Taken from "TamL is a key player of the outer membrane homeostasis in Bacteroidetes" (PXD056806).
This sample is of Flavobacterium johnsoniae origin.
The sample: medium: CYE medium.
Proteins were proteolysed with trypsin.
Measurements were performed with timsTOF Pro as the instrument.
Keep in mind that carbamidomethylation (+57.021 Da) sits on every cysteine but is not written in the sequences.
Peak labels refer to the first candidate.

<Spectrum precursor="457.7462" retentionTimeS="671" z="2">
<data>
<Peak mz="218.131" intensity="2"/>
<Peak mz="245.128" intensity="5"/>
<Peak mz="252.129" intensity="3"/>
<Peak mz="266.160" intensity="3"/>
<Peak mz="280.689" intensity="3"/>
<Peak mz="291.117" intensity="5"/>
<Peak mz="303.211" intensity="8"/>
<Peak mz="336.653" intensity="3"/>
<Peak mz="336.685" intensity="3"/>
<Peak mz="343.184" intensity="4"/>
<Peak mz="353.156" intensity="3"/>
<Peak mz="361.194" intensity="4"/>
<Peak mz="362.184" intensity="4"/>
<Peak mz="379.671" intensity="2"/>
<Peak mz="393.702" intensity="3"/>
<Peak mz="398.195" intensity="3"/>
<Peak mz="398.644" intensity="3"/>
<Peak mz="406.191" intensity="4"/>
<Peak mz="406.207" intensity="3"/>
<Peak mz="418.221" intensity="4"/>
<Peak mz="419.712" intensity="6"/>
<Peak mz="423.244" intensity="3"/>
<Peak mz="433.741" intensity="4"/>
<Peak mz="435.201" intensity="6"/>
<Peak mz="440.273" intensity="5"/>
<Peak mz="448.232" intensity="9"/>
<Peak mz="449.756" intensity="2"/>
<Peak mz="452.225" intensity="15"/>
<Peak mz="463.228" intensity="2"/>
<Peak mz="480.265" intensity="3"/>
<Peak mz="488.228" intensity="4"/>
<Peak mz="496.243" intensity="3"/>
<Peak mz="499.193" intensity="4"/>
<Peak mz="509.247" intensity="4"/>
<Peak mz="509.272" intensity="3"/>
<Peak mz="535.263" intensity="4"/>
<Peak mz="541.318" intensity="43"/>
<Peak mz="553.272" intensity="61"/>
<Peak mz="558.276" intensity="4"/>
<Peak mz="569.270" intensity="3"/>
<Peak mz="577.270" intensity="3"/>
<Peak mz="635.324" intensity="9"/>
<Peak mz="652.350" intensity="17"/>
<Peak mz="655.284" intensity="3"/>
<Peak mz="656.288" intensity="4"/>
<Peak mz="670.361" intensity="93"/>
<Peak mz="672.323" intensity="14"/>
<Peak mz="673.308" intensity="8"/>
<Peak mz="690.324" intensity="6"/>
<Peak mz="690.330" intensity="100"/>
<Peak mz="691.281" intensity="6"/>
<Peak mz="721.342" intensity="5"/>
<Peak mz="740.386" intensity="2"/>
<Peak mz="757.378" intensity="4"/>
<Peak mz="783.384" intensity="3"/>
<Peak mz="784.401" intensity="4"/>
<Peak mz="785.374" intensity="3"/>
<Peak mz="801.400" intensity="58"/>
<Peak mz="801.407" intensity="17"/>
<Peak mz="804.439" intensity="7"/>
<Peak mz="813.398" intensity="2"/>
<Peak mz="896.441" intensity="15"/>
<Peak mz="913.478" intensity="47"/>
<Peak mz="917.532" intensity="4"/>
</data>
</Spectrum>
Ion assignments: 303.211 = y2+ +KR, 440.273 = y3+ +H, 541.318 = y4+ +T, 670.361 = y5+ +E, 801.407 = y6+ +M, 245.128 = b2+ +LM, 740.386 = b6+, 423.244 = y3-NH3+, 652.350 = y5-H2O+, 783.384 = y6-H2O+, 362.184 = b6-NH3++, 499.193 = internal METH
Potential peptides:
1. LMETHKR [almost certain, 99%]
PTMs: none; Formula: C38H67N13O11S; Precursor mass error: -2.8 ppm; Share of listed intensity explained: 29%; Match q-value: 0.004; Species: Flavobacterium johnsoniae; Precursor neutral mass: 913.478 Da; Residues whose order the peaks leave open: none